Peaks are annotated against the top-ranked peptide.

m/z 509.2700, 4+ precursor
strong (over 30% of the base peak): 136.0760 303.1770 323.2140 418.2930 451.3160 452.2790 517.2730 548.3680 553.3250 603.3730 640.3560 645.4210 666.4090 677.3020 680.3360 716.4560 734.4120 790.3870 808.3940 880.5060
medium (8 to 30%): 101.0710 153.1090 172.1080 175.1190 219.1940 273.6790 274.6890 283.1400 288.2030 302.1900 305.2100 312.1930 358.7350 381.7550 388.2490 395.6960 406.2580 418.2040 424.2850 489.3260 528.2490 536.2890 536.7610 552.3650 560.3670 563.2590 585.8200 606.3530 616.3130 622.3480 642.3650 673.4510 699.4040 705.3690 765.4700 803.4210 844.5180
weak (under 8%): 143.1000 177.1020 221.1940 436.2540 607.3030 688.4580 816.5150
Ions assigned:
101.0710: imm(Q)
136.0760: imm(Y)
305.2100: cleaved tag
406.2580: b1
451.3160: y1
552.3650: y2
553.3250: b2
607.3030: y8-H2O^2
616.3130: y8^2
622.3480: b3-H2O
640.3560: b3
699.4040: y3
803.4210: b4
Best candidate: [+304.2054]-TFSYAGFEQM[+15.9949]TK[+304.2054]
Match confidence: confident
Calculated monoisotopic mass: 2033.0389 Da; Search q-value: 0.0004; Organism: Phaeodactylum tricornutum; Measured neutral mass: 2033.051 Da

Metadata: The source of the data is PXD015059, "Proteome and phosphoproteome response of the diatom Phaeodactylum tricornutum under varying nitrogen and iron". Biological source: Phaeodactylum tricornutum. Conditions of this sample: material: cells. Digestion: trypsin. The peptides were measured on LTQ Orbitrap Velos.